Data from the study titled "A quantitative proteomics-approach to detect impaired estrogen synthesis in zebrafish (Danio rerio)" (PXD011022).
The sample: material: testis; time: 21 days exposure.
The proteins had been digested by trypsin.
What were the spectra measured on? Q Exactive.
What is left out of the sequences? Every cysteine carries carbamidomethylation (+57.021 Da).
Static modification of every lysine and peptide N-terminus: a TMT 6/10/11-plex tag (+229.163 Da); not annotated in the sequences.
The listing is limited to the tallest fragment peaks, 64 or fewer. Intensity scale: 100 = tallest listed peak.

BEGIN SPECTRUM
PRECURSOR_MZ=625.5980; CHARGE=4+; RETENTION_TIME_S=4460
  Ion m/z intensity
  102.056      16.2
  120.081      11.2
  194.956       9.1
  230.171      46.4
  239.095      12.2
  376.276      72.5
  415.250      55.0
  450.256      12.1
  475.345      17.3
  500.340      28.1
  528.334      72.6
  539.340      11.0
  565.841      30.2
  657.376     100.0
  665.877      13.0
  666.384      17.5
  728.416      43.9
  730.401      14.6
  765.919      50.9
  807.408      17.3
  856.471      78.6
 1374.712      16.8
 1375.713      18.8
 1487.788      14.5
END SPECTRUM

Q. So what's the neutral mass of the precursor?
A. A neutral mass of 2498.363 Da follows from (m/z − 1.00728) × 4.

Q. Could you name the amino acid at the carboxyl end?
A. Lysine, K.

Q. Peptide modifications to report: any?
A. The answer is no.

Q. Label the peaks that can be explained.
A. imm E at 102.056; tag ion at 230.171; y_1 at 376.276; b_2 at 415.250; y_2 at 475.345; a_3 at 500.340; b_3 at 528.334; y_8^2 at 565.841; b_4 at 657.376; y_10^2 at 665.877; y_10^2 iso1 at 666.384; b_5 at 728.416; y_11^2 at 730.401; y_12^2 at 765.919; b_6 at 856.471

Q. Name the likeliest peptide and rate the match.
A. ANLEAQIAEAEERGELAVK (high, 99%)

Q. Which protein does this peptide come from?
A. Keratin 5 (krt5, F1QV31), residues 395 to 413 (shared; other genes: 1).

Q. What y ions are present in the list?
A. y1, y2, y8, y10, y11 and y12.

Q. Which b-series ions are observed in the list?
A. b2, b3, b4, b5 and b6.

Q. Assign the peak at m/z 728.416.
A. The peak at m/z 728.416 is the ion b_5, which here means the first 5 residues (ANLEA), charge 1+.